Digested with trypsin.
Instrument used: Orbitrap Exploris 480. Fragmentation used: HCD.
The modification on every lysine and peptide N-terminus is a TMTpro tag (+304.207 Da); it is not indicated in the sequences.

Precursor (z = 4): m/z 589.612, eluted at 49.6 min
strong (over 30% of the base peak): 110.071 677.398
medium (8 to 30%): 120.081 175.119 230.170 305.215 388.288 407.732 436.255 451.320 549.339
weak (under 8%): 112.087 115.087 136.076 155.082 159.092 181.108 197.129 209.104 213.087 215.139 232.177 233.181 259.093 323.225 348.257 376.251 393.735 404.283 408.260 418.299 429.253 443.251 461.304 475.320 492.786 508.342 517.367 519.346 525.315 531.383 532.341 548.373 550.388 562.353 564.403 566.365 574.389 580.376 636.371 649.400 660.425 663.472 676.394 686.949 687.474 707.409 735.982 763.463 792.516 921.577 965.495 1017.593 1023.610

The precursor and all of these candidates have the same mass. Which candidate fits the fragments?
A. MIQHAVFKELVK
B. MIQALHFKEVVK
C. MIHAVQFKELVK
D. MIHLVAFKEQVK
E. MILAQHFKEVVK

(A)

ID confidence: 99%
Peaks accounted for: 110.071 -> Imm-H, 677.398 -> b3+, 451.320 -> y1+, 436.255 -> b1+, 549.339 -> b2+, 120.081 -> Imm-F, 305.215 -> intact tag, 407.732 -> b4++, 550.388 -> y2+, 443.251 -> b5++, 209.104 -> int(HA), 649.400 -> a3+, 408.260 -> a1+, 663.472 -> y3+, 562.353 -> int(KE), 580.376 -> int(FK), 735.982 -> y7++, 492.786 -> b6++, 181.108 -> int(HA-CO), 792.516 -> y4+